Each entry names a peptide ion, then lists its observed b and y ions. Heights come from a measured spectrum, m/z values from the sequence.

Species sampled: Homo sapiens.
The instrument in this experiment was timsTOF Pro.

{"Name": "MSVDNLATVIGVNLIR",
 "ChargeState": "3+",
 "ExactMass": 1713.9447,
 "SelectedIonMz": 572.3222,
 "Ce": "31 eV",
 "ms2": {"433.18": [2559, "b4"],"515.33": [3022, "y4"],"547.22": [2325, "b5"],"614.40": [665, "y5"],"660.30": [2491, "b6"],"671.42": [10000, "y6"],"731.34": [3188, "b7"],"784.50": [2026, "y7"],"883.57": [2625, "y8"],"984.62": [1561, "y9"]}}

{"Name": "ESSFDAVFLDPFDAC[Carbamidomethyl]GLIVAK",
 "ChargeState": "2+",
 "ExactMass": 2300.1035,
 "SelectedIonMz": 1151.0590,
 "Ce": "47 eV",
 "ms2": {"566.21": [6616, "b5"],"600.41": [10000, "y6"],"637.25": [6689, "b6"],"736.31": [8345, "b7"],"760.44": [3533, "y7"],"831.48": [2856, "y8"],"883.38": [5186, "b8"],"996.47": [5864, "b9"],"1111.49": [1730, "b10"],"1190.62": [4587, "y11"],"1305.65": [6167, "y12"],"1565.80": [1804, "y14"]}}

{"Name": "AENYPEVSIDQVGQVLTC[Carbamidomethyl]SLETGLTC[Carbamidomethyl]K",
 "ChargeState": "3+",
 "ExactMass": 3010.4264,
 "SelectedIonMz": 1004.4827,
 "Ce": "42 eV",
 "ms2": {"307.14": [6489, "y2"],"315.13": [3936, "b3"],"408.19": [6226, "y3"],"478.19": [4788, "b4"],"521.28": [4575, "y4"],"575.25": [3564, "b5"],"578.30": [6807, "y5"],"584.77": [5957, "y10++"],"635.29": [7183, "y11++"],"679.34": [3669, "y6"],"704.29": [3564, "b6"],"741.37": [5054, "y13++"],"803.36": [10000, "b7"],"808.39": [3511, "y7"],"890.39": [3882, "b8"],"921.47": [6226, "y8"],"1003.47": [2394, "b9"],"1004.99": [3618, "y18++"],"1008.50": [3298, "y9"],"1105.05": [2340, "y20++"],"1168.53": [3352, "y10"],"1246.56": [2181, "b11"],"1267.63": [2925, "y23++"],"1269.58": [1595, "y11"],"1345.63": [2874, "b12"],"1382.67": [4468, "y12"],"1530.71": [2446, "b14"]}}